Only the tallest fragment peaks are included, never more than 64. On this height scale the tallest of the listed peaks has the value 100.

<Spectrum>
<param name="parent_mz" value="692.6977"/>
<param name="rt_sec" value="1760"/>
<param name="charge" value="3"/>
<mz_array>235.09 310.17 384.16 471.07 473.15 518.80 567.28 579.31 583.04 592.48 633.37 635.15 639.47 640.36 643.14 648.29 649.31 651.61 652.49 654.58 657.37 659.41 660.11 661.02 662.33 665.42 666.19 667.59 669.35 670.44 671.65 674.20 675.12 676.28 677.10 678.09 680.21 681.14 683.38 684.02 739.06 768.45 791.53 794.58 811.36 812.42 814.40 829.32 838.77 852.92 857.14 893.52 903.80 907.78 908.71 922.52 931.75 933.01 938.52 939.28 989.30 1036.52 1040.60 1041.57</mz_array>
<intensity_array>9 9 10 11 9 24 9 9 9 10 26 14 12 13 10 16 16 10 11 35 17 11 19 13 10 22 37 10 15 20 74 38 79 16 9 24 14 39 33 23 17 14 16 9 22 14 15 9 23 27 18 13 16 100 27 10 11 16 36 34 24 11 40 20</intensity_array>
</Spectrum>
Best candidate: VYTIRPYFPKDEASVYK (prob. 99%)
Modified residues: none; Formula: C99H146N22O27; Share of listed intensity explained: 29%; Protein: Protein O-GlcNAcase (OGA, O60502)
Annotation: 235.09 [a2], 310.17 [y2], 518.80 [y9++], 567.28 [y5], 592.48 [y10++], 633.37 [b5 or b10++], 674.20 [y11++], 811.36 [y7], 812.42 [y7 isotope], 857.14 [y14++], 893.52 [b7], 907.78 [y15++], 989.30 [y16++], 1036.52 [y9], 1040.60 [b8], 1041.57 [b8 isotope]

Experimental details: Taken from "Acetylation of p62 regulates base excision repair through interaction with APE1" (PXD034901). The sample originates from Homo sapiens. Conditions of this sample: material: cells; genotype: Flag-p62 K264Q (acetylation-mimic) expression; treatment: pull-down bait Flag-p62-K264Q; extract: Flag-M2 affinity purification. Digestion: trypsin. Fragmentation by CID; spectra measured on LTQ Orbitrap Elite. Fragment masses are of low resolution, good to about 0.5 m/z.